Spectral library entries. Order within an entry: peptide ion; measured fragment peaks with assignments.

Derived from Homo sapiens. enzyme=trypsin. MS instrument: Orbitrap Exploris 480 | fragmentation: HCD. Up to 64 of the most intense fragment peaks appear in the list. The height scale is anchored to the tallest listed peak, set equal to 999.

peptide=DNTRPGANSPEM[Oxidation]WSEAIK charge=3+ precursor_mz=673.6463
120.0809	242	?
129.0661	189	?
129.1024	999	y1-H2O+
130.0862	344	y1-NH3+
136.0759	307	?
147.1129	482	y1+
149.0744	129	?
159.0919	145	immonium W
171.1132	153	?
171.1488	107	?
175.1193	215	?
181.0967	110	?
187.1441	292	?
199.1079	201	?
201.1229	167	?
215.1396	190	?
226.1194	205	internal PGA
226.1555	213	?
227.1009	133	?
228.4625	154	?
229.1181	111	?
258.1091	116	?
357.1772	116	?
399.6804	185	?
421.2039	133	?
435.1984	428	?
470.7350	108	?
483.2215	132	?
484.7320	305	?
487.2180	196	b4+
527.2972	129	?
534.2662	120	?
547.3103	171	y5+
553.7618	323	y9++
684.3543	165	?
712.3389	180	b7+
733.3923	254	y6+
755.7359	254	?
788.7605	194	?
798.3707	150	?
816.4324	239	?
817.1118	116	?
822.4516	308	?
826.3808	324	b8+
847.4142	125	?
854.7970	402	?
855.1286	721	?
869.3934	142	?
880.4265	200	y7+
881.4160	106	?
885.4119	309	a9+
895.3835	150	?
913.4197	215	b9+
913.5254	210	?
945.4623	124	y8-CH4SO+
968.4587	116	?
1009.4623	127	y8+
1012.5931	207	?
1013.6089	114	?
1040.0649	108	?
1040.5520	125	?
1041.6271	187	?
1042.5265	174	y9-CH4SO+
1106.5156	200	y9+
ID confidence: 99%

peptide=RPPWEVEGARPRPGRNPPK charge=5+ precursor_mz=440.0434
120.0804	93	?
129.1023	288	y1-H2O+
130.0652	230	?
130.0859	60	y1-NH3+
147.1126	102	y1+
157.1080	71	?
159.0918	278	immonium W
162.1132	63	?
170.0600	83	?
175.1188	119	?
195.1130	131	?
201.1235	104	?
228.4595	337	?
228.4911	85	?
237.1343	65	b2-NH3+
244.1662	79	y2+
254.1609	838	b2+
255.1512	259	?
256.1449	93	?
283.1458	189	?
284.1399	89	?
297.1441	145	?
341.2171	112	y3+
343.2365	58	?
351.2121	107	b3+
378.8711	63	?
408.2371	56	internal PRPG
411.1970	78	?
419.2244	61	?
421.8766	59	?
423.4775	244	?
423.7282	255	?
434.9190	90	y12+++
435.5855	81	?
456.2215	58	?
458.2449	70	?
468.2618	90	?
472.2682	56	?
477.9348	183	y13+++
481.2780	55	?
486.5195	76	?
498.2739	132	?
505.6116	130	?
509.2904	88	?
510.9573	502	y14+++
511.2904	547	y14+++ isotope
511.6174	285	?
517.7831	124	?
537.2874	153	b4+
542.2925	81	?
542.6296	122	?
547.9683	272	?
548.3036	433	?
553.9711	999	y15+++
568.3121	68	?
593.2764	74	?
610.6575	73	?
613.3076	176	?
616.0021	277	y16+++
643.3563	127	?
666.3347	83	b5+
707.8879	161	y13-NH3++
757.9125	54	?
1172.2091	59	?
ID confidence: 99%

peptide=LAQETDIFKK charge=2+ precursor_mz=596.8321
120.0806	582	immonium F
129.0663	94	?
129.1022	999	y1-H2O+
130.0866	250	y1-NH3+
136.0757	206	?
141.1017	117	?
147.1125	401	y1+
157.1335	633	a2+
169.0974	149	?
175.1185	291	?
185.1283	360	b2+
200.1027	194	internal AQ
228.4518	170	?
228.4840	252	?
258.1093	90	internal QE
275.2080	188	y2+
276.1348	87	?
276.1688	348	internal FK
313.1861	102	b3+
386.2031	128	?
395.2101	87	?
422.2758	244	y3+
457.1556	100	?
487.2495	119	?
495.7640	345	y8-H2O++
496.2597	524	y8-NH3++
504.7732	93	y8++
514.2632	150	?
517.2552	118	?
528.2838	171	?
531.2884	105	y9-H2O++
535.3610	236	y4+
540.2885	181	y9++
542.2474	92	?
574.2793	156	?
603.7935	452	?
608.7878	200	?
615.2732	159	?
617.7917	774	?
639.3122	101	?
654.3182	204	?
656.3490	124	?
668.3019	86	?
669.3141	733	?
670.3283	135	?
683.3123	747	?
698.3542	123	?
714.3492	99	?
751.4352	333	y6+
752.4272	105	?
753.3657	177	?
765.4018	95	?
767.3599	146	?
770.3880	206	?
845.3979	114	?
852.4182	227	?
862.4572	174	?
880.4766	640	y7+
908.4922	126	?
990.5190	92	y8-H2O+
991.5128	342	y8-NH3+
992.4960	96	?
1008.5380	267	y8+
1079.5736	263	y9+
ID confidence: 99%